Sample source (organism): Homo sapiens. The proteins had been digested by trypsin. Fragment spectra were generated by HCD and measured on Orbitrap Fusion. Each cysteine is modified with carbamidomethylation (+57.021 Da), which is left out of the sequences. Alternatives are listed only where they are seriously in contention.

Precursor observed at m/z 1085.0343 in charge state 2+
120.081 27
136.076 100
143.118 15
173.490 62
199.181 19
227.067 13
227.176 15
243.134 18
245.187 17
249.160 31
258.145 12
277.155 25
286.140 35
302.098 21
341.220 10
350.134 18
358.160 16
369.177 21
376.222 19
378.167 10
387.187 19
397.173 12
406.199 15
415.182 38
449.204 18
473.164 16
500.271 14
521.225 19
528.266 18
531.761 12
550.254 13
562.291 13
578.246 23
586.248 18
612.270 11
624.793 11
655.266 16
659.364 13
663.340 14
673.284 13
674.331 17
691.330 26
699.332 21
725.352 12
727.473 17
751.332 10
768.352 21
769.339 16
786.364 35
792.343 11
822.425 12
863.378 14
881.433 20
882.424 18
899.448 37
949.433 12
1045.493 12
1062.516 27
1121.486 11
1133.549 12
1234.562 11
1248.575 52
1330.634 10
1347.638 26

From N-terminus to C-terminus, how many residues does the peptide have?
Residues: 19.

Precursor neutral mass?
2168.054 Da. Working: subtract the proton mass 1.00728 from the m/z, then multiply by 2.

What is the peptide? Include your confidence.
  IINDDQSLYADVYLEDGLI | very high

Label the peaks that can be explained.
immonium Y at 136.076, a2 at 199.181, b2 at 227.176, y2 at 245.187, internal-ADV at 286.140, internal-EDG at 302.098, b3 at 341.220, internal-YAD at 350.134, internal-LED at 358.160, internal-VYL at 376.222, internal-DVY at 378.167, internal-YLE at 406.199, internal-LEDG at 415.182, internal-YADV at 449.204, internal-NDDQ at 473.164, internal-YLED at 521.225, y5-H2O at 528.266, y6 at 659.364, b6 at 699.332, b7-H2O at 768.352, b7-NH3 at 769.339, b7 at 786.364, y7 at 822.425, b8-H2O at 881.433, b8-NH3 at 882.424, b8 at 899.448, b9-NH3 at 1045.493, b9 at 1062.516, b10 at 1133.549, b11 at 1248.575, b12 at 1347.638